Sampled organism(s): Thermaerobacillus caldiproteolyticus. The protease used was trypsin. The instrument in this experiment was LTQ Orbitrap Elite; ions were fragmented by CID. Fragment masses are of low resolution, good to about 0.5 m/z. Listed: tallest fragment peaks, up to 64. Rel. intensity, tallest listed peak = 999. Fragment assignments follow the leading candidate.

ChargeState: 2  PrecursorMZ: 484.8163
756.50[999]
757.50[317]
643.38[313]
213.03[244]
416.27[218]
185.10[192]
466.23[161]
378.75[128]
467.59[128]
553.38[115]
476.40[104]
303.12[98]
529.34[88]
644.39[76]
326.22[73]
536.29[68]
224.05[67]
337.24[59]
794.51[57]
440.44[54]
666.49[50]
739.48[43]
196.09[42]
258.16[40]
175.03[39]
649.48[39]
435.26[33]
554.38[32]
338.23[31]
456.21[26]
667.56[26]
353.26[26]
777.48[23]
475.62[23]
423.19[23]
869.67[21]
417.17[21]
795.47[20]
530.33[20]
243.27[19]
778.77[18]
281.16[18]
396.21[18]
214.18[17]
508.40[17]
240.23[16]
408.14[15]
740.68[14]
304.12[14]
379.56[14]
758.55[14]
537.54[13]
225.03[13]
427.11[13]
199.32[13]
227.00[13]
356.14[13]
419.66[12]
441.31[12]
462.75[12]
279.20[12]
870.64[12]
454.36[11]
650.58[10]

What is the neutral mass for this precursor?
From (m/z − 1.00728) × 2 we get 967.618 Da.

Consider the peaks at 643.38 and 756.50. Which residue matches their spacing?
Spacing 113.12 -> leucine or isoleucine (L/I), residue mass 113.08.

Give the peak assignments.
175.03: y(1)
303.12: y(2)
416.27: y(3)
529.34: y(4)
643.38: y(5)
756.50: y(6)
378.75: y(6)++
869.67: y(7)
435.26: y(7)++
213.03: b(2)
326.22: b(3)
553.38: b(5)
666.49: b(6)
794.51: b(7)
739.48: y(6)-NH3
196.09: b(2)-NH3
423.19: b(4)-NH3
536.29: b(5)-NH3
649.48: b(6)-NH3
777.48: b(7)-NH3
185.10: a(2)
417.17: y(3) iso1
530.33: y(4) iso1
554.38: b(5) iso1
644.39: y(5) iso1
650.58: b(6)-NH3 iso1
667.56: b(6) iso1
740.68: y(6)-NH3 iso1
757.50: y(6) iso1
795.47: b(7) iso1
870.64: y(7) iso1

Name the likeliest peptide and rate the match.
VILNLLQR
Confidence: 99%

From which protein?
Probable nicotinate-nucleotide pyrophosphorylase [carboxylating] (HNR31_000390, A0A7W0BX49), residues 98 to 105.

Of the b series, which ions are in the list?
b2, b3, b5, b6 and b7.